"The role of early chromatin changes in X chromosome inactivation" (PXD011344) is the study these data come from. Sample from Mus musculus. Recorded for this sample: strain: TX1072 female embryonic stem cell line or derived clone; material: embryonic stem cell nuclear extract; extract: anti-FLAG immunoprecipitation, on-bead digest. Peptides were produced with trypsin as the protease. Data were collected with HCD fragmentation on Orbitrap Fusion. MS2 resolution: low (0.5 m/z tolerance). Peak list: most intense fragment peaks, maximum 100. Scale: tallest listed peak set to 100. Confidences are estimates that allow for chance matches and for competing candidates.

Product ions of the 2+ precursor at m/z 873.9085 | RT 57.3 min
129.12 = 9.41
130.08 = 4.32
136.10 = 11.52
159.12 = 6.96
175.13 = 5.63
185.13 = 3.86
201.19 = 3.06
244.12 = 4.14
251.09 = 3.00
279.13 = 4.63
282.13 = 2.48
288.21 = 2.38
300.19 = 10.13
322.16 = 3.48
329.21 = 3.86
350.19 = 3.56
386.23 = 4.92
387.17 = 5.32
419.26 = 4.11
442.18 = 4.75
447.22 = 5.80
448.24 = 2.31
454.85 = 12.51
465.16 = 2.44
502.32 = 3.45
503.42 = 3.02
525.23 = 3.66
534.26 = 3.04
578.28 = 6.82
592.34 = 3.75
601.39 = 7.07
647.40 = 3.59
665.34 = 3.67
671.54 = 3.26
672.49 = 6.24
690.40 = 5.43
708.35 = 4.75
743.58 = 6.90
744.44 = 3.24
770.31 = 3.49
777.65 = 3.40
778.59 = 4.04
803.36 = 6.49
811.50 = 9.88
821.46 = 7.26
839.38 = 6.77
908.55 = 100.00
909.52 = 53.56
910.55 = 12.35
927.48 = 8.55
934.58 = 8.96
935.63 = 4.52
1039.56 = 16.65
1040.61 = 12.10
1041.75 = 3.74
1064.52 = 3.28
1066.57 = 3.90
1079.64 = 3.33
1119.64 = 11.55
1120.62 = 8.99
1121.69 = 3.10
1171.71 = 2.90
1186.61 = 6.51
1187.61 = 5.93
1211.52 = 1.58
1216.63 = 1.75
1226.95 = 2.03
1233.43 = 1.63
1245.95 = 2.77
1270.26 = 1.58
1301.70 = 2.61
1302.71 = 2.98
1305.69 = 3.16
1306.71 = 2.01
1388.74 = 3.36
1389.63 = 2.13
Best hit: SSSPSDFMPPLSQGPGR
Conf.: very high
Other contenders: n/a
Mass error: -1.1 ppm; Share of listed intensity explained: 51%; Cleavages seen: 10 of 16; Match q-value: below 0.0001; Source protein: Ubiquitin carboxyl-terminal hydrolase 54 (Usp54, Q8BL06); Residues: 1111-1127; Species: Mus musculus; Order not fixed by the main ion series: P10-L11, S12-Q13, P15-R17
Interpreted peaks:
- y3, 329.21
- y4, 386.23
- y6, 601.39
- y8, 811.50
- y9, 908.55
- y9^2, 454.85
- y10, 1039.56
- y11, 1186.61
- y12, 1301.70
- y13, 1388.74
- y14^2, 743.58
- b7, 708.35
- b8, 839.38
- b3-H2O, 244.12
- b7-H2O, 690.40
- y9 iso1, 909.52
- y10 iso1, 1040.61
- y11 iso1, 1187.61
- y13 iso1, 1389.63